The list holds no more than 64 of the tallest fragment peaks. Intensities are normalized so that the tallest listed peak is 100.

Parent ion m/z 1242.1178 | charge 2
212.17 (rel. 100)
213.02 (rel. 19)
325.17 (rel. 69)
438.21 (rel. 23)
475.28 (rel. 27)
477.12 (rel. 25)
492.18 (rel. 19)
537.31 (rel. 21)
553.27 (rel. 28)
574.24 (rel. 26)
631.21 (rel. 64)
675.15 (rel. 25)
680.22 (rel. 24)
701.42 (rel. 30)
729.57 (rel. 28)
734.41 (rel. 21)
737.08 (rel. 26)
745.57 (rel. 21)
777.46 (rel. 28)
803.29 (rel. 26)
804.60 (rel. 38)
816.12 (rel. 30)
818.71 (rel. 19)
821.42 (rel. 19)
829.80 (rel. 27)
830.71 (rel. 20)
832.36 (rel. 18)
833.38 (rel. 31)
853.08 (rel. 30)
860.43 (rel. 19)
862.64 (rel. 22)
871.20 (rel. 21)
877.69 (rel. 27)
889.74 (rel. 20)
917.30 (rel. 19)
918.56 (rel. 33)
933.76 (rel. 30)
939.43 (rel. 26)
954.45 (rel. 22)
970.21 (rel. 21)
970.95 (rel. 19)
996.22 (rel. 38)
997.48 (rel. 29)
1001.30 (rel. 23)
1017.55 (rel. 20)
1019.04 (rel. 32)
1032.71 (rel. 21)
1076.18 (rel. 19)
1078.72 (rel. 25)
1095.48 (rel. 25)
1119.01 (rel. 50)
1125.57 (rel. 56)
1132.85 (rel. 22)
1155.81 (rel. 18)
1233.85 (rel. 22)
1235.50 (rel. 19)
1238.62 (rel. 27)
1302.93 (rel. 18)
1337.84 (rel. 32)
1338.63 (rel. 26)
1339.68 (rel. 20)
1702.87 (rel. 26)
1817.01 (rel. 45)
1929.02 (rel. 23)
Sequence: ETPNILNSNYVLEYSDGVNTIK - 90%
Elemental formula: C109H171N27O39 | Theoretical neutral mass: 2482.2227 Da | Share of listed intensity explained: 21% | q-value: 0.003 | From protein: S-layer domain protein (Ccel_3397, B8I1Q0) | Protein's organism: Ruminiclostridium cellulolyticum | Observed mass: 2482.221 Da | Peptide ends: one end was not made by the enzyme
Annotation:
ion	m/z
y4	475.28
b5-H2O	537.31
y5	574.24
y6	631.21
y8	833.38
y9	996.22
y19++	1078.72
y10	1125.57
y11	1238.62
y12	1337.84
y17	1929.02

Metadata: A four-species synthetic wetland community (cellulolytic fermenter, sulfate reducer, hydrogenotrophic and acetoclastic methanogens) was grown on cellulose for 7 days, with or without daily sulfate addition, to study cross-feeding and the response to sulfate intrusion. The sample: organism: Ruminiclostridium cellulolyticum + Desulfovibrio vulgaris + Methanospirillum hungatei + Methanosaeta concilii; strain: H10 + Hildenborough + JF-1 + GP6; material: cells (quad-culture cell pellet); medium: modified VM medium with 10 g/L cellulose. The digestion used trypsin. Spectra from LTQ Orbitrap Elite, fragmentation method HCD. Fragment tolerance: 0.5 m/z.